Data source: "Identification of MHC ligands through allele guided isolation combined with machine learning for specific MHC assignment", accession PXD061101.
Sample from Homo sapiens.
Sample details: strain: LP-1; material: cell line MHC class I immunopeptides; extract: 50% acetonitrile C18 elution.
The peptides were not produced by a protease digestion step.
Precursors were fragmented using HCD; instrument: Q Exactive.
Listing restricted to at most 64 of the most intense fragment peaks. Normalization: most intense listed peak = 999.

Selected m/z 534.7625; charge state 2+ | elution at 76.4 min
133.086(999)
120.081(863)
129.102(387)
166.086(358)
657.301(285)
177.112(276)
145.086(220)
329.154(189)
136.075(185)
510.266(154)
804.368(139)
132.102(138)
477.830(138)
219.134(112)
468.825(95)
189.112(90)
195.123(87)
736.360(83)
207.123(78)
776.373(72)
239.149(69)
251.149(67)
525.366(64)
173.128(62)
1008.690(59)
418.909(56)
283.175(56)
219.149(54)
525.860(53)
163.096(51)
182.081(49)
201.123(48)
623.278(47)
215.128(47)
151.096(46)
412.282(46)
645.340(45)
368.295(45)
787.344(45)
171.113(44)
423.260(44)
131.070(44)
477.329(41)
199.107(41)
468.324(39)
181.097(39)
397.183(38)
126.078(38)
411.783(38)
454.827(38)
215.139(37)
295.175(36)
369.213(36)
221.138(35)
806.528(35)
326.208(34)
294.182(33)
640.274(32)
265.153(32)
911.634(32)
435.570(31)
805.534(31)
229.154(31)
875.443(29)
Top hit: LPNGQM(+15.99)FVF (99%)
Modified residues: oxidation on M6
Elemental formula: C50H73N11O13S
Theoretical neutral mass: 1067.5110 Da
Precursor error: -0.5 ppm
Bond coverage: 4 of 8
Organism: Homo sapiens
Observed mass: 1067.510 Da
What each peak is: 120.081 -> immonium F; 166.086 -> y1; 265.153 -> y2; 397.183 -> int(PNGQ); 510.266 -> b5; 640.274 -> b6-NH3; 657.301 -> b6; 776.373 -> a7; 787.344 -> b7-NH3; 804.368 -> b7